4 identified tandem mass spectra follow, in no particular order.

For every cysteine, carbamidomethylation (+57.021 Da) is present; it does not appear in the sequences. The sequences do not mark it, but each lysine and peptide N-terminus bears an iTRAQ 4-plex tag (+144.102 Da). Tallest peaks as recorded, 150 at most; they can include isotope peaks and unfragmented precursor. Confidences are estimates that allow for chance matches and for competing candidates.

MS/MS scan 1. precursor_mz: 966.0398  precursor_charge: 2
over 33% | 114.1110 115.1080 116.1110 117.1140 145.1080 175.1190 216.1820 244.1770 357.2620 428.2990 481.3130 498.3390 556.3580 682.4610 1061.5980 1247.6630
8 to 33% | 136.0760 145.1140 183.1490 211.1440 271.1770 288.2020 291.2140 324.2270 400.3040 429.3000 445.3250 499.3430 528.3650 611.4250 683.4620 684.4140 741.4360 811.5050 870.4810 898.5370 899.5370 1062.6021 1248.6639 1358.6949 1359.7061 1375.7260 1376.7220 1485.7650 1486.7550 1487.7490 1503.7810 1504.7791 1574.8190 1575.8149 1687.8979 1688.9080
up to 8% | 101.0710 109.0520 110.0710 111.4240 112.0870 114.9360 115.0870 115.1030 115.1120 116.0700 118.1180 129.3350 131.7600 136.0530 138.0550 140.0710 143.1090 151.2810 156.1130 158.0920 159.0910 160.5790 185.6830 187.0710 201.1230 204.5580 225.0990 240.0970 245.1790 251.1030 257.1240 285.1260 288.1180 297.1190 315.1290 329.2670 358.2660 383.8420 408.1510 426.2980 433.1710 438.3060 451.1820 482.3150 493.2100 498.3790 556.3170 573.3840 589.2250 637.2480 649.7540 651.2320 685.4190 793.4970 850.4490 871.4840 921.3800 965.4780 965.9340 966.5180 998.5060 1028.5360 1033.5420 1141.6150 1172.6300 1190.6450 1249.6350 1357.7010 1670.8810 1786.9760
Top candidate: VLAQQGEYSEAIPILR
Reliability: 0.99
What each peak is:
mz,ion
101.0710,Q immonium
112.0870,R-NH3 immonium
114.1110,tag reporter
115.1030,tag reporter
115.1080,tag reporter
115.1120,tag reporter
116.1110,tag reporter
117.1140,tag reporter
118.1180,tag reporter isotope
136.0760,Y immonium
145.1080,cleaved tag
158.0920,y1-NH3
175.1190,y1
183.1490,internal IP-CO
187.0710,internal GE
211.1440,internal IP
216.1820,a1
244.1770,b1
245.1790,b1 isotope
251.1030,internal YS
257.1240,internal QQ
271.1770,y2-NH3
288.1180,internal SEA
288.2020,y2
297.1190,internal QGE-H2O
315.1290,internal QGE
324.2270,internal IPI
329.2670,a2
357.2620,b2
358.2660,b2 isotope
400.3040,a3
428.2990,b3
429.3000,b3 isotope
451.1820,internal YSEA
481.3130,y4-NH3
482.3150,y4-NH3 isotope
498.3390,y4
499.3430,y4 isotope
528.3650,a4
556.3580,b4
611.4250,y5
682.4610,y6
683.4620,y6 isotope
684.4140,b5
685.4190,b5 isotope
741.4360,b6
793.4970,y7-H2O
811.5050,y7
870.4810,b7
871.4840,b7 isotope
898.5370,y8
899.5370,y8 isotope
1033.5420,b8
1061.5980,y9
1062.6021,y9 isotope
1172.6300,y10-H2O
1190.6450,y10
1247.6630,y11
1248.6639,y11 isotope
1357.7010,y12-H2O
1358.6949,y12-NH3
1359.7061,y12-NH3 isotope
1375.7260,y12
1376.7220,y12 isotope
1485.7650,y13-H2O
1486.7550,y13-NH3
1487.7490,y13-NH3 isotope
1503.7810,y13
1504.7791,y13 isotope
1574.8190,y14
1575.8149,y14 isotope
1670.8810,y15-NH3
1687.8979,y15
1688.9080,y15 isotope

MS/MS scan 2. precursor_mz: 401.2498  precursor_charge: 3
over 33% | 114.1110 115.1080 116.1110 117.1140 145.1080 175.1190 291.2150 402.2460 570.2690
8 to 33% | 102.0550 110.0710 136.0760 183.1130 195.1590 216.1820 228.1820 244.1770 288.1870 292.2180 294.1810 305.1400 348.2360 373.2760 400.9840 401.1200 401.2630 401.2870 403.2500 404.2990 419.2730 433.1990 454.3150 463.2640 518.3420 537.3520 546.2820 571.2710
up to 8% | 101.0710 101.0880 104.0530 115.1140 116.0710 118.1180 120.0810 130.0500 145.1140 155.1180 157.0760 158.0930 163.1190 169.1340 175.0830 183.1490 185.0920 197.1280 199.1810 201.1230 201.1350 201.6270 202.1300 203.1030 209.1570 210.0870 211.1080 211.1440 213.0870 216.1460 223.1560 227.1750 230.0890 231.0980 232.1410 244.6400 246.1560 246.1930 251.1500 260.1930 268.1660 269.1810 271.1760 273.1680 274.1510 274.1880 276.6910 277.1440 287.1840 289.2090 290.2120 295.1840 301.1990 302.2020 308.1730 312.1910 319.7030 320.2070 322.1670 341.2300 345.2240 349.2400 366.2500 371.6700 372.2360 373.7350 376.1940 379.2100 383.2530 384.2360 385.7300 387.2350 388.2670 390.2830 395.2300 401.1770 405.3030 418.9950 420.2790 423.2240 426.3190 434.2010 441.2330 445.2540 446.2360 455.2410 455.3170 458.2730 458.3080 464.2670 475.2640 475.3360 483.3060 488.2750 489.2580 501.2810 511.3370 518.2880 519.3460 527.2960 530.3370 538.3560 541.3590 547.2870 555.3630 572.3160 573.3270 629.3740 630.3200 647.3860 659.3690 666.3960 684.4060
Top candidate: VPLTEVQK
Reliability: 0.99
What each peak is:
mz,ion
101.0710,Q immonium
102.0550,E immonium
114.1110,tag reporter
115.1080,tag reporter
115.1140,tag reporter
116.1110,tag reporter
117.1140,tag reporter
118.1180,tag reporter isotope
145.1080,cleaved tag
201.6270,y2-NH3++
216.1820,a1
244.1770,b1
274.1880,y1-NH3
291.2150,y1
292.2180,y1 isotope
294.1810,internal PLT-H2O
295.1840,internal PLT-H2O isotope
312.1910,internal PLT
341.2300,b2
401.2630,y2-H2O
419.2730,y2
420.2790,y2 isotope
426.3190,a3
441.2330,internal PLTE
454.3150,b3
455.3170,b3 isotope
518.3420,y3
519.3460,y3 isotope
537.3520,b4-H2O
538.3560,b4-H2O isotope
555.3630,b4
629.3740,y4-H2O
647.3860,y4
666.3960,b5-H2O
684.4060,b5

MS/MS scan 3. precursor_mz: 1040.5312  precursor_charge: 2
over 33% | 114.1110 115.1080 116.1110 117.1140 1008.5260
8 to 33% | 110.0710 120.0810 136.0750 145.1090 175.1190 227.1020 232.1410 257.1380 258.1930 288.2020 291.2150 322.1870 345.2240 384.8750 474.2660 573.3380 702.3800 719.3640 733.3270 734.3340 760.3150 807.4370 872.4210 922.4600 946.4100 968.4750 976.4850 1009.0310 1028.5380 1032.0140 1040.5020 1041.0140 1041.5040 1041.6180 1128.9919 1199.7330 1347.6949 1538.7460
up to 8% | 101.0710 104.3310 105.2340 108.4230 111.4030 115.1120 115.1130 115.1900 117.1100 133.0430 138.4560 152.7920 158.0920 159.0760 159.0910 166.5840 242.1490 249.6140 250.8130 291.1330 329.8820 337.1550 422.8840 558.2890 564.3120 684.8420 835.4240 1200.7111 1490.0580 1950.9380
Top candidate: SLEVEVLEDDVSAVEFR
Reliability: 0.99
What each peak is:
mz,ion
114.1110,tag reporter
115.1080,tag reporter
115.1120,tag reporter
115.1130,tag reporter
116.1110,tag reporter
117.1100,tag reporter
117.1140,tag reporter
120.0810,F immonium
145.1090,cleaved tag
158.0920,y1-NH3
175.1190,y1
232.1410,b1
322.1870,y2
345.2240,b2
474.2660,b3
573.3380,b4
702.3800,b5
807.4370,y7
922.4600,y8
1032.0140,precursor-NH3++

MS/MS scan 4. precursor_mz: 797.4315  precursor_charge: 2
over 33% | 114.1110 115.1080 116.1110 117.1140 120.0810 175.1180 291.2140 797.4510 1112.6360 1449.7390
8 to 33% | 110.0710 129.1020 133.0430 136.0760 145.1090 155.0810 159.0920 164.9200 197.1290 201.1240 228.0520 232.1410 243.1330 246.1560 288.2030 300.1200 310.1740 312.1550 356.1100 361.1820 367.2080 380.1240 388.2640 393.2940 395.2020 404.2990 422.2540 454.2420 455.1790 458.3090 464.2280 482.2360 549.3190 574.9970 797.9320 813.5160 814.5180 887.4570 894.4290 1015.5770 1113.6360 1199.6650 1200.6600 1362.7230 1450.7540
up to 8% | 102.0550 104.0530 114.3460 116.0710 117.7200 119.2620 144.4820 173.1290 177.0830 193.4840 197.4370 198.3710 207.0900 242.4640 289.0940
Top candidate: SYSPSDLIELVAR
Reliability: 0.99
What each peak is:
mz,ion
102.0550,E immonium
114.1110,tag reporter
115.1080,tag reporter
116.1110,tag reporter
117.1140,tag reporter
136.0760,Y immonium
145.1090,cleaved tag
175.1180,y1
232.1410,b1
246.1560,y2
300.1200,internal PSD
367.2080,a2
395.2020,b2
454.2420,a3
458.3090,y4
464.2280,b3-H2O
482.2360,b3
813.5160,y7
814.5180,y7 isotope
894.4290,b7
1015.5770,y9
1112.6360,y10
1113.6360,y10 isotope
1199.6650,y11
1200.6600,y11 isotope
1362.7230,y12

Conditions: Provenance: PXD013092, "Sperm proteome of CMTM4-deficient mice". organism=Mus musculus. Sample conditions: material: sperm; itraq mix: Cmtm4 knockout and wild type. Enzyme used for proteolysis: trypsin. Data acquired on Q Exactive.